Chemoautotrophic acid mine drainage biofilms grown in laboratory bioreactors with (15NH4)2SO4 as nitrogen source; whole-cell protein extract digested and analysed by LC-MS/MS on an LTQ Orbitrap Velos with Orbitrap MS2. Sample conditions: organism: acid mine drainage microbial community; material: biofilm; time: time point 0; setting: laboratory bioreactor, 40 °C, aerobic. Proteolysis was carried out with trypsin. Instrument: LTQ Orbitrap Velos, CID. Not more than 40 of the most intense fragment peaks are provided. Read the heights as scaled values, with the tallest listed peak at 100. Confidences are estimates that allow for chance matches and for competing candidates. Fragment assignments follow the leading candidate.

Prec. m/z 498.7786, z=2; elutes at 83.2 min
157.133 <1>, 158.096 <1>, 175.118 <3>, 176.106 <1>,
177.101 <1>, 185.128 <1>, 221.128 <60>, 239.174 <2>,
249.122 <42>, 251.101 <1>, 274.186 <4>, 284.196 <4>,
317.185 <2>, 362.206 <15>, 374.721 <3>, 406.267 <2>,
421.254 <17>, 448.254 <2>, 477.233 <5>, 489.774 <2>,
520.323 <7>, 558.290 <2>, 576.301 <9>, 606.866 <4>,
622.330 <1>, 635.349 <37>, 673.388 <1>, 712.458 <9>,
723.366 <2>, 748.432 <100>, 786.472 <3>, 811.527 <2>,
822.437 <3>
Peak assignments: y1 = 175.118; a2 = 221.128; b2 = 249.122; y2 = 274.186; b3 = 362.206; y6²⁺ = 374.721; y3 = 421.254; y7²⁺ = 448.254; b4 = 477.233; p-H2O²⁺ = 489.774; y4 = 520.323; b5-H2O = 558.290; b5 = 576.301; y5 = 635.349; b6 = 723.366; y6 = 748.432; b7 = 822.437
Ranking: {"TFIDVFVR": "99%"}
Elemental formula: C48H73N11O12
Theoretical neutral mass: 995.5440 Da
Precursor error: -1.4 ppm
Intensity explained: 89%
Bonds covered: 7 of 7
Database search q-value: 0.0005
Precursor neutral mass: 995.543 Da